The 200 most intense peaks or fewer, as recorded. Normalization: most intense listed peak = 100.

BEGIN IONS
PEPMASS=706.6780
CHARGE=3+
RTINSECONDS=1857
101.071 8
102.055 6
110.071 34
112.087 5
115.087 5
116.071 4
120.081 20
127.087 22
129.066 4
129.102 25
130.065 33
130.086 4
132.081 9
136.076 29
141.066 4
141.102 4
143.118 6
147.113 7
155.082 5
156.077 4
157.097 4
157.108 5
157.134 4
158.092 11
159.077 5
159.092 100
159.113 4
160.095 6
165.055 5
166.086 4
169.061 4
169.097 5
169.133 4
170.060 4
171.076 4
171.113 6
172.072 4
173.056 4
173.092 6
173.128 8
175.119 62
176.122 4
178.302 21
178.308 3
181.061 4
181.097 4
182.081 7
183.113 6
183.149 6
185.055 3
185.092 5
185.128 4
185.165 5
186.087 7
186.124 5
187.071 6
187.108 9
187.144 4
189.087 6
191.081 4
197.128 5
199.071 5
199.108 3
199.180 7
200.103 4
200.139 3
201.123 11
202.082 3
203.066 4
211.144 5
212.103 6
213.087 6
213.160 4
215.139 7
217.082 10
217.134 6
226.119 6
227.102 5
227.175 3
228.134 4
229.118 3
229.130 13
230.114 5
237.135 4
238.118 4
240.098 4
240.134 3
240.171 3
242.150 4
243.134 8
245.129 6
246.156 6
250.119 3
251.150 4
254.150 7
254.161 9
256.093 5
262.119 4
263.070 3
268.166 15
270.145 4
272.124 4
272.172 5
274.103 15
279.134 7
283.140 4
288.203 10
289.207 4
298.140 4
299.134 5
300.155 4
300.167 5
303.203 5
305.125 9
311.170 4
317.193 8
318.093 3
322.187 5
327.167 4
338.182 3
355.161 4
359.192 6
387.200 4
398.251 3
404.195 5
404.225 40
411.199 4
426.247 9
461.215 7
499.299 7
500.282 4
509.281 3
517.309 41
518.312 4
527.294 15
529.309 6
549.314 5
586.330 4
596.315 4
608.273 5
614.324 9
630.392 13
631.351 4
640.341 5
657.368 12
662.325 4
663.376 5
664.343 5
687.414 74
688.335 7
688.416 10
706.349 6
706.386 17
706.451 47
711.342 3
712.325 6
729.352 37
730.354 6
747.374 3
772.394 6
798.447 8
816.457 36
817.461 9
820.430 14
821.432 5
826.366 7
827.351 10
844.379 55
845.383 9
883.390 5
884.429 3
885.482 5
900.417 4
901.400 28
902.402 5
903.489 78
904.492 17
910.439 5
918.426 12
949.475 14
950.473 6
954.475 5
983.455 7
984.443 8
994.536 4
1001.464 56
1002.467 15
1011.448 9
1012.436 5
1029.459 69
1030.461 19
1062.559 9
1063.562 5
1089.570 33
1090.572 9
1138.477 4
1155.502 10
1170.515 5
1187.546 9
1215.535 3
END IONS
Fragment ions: y1 +R 175.12, y2 +A 246.16, y3 +A 317.19, y4 +S 404.23, y5 +I 517.31, y6 +L 630.39, y7 +G 687.41, y8 +E 816.46, y9 +S 903.49, y10 +W 1089.57, b2 +RP 254.16, b4 +TA 426.25, b5 +T 527.29, b6 +S 614.32, b7 +D 729.35, b8 +D 844.38, b9 +G 901.40, b10 +Q 1029.46, b11 +W 1215.54, b11(2+) 608.27, y1-H2O 157.11, y1-NH3 158.09, y2-NH3 229.13, y3-NH3 300.17, y4-NH3 387.20, y5-H2O 499.30, y5-NH3 500.28, y8-H2O 798.45, y9-H2O 885.48, b2-NH3 237.14, b3-NH3 338.18, b5-H2O 509.28, b6-H2O 596.32, b7-H2O 711.34, b7-NH3 712.33, b8-H2O 826.37, b8-NH3 827.35, b9-H2O 883.39, b10-H2O 1011.45, b10-NH3 1012.44, a4 398.25, a6 586.33, a10 1001.46, a11 1187.55, int. SA-H2O 141.07, int. GL-CO 143.12, int. TA-H2O 155.08, int. SA 159.08, int. EG-H2O 169.06, int. TS-H2O 171.08, int. GL 171.11, int. DG 173.06, int. TA 173.09, int. IS-CO 173.13, int. PT-H2O 181.10, int. IS-H2O 183.11, int. SD-H2O 185.06, int. GQ 186.09, int. EG 187.07, int. TS 189.09, int. SE-H2O 199.07, int. PT 199.11, int. LI-CO 199.18, int. IS 201.12, int. SD 203.07, int. SAA-H2O 212.10, int. SE 217.08, int. LI 227.18, int. SAA 230.11, int. SEG-H2O 256.09, int. PTA 270.15, int. SEG 274.10, int. EGL 300.16, int. SDD 318.09, immonium Q 101.07, immonium E 102.06, immonium R-NH3 112.09, immonium W 159.09, immonium W M+1 160.10, y1 M+1 176.12, y5 M+1 518.31, y7 M+1 688.42, b7 M+1 730.35, y8 M+1 817.46, b8 M+1 845.38, b9 M+1 902.40, y9 M+1 904.49, a10 M+1 1002.47, b10 M+1 1030.46, y10 M+1 1090.57
First choice: RPTATSDDGQWSEGLISAAR (0.99)
Modified residues: none
Chemical formula: C88H140N28O33
Mass error: -0.7 ppm
Matched intensity: 61%
From protein: Talin-2 (O3P69_000954, A0AAW0UWY4)
Species: Scylla paramamosain
Neutral mass: 2117.012 Da

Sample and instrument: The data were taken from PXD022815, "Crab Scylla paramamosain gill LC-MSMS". Biological source: Scylla paramamosain. The digesting enzyme was trypsin. Acquired on Orbitrap Fusion Lumos with HCD.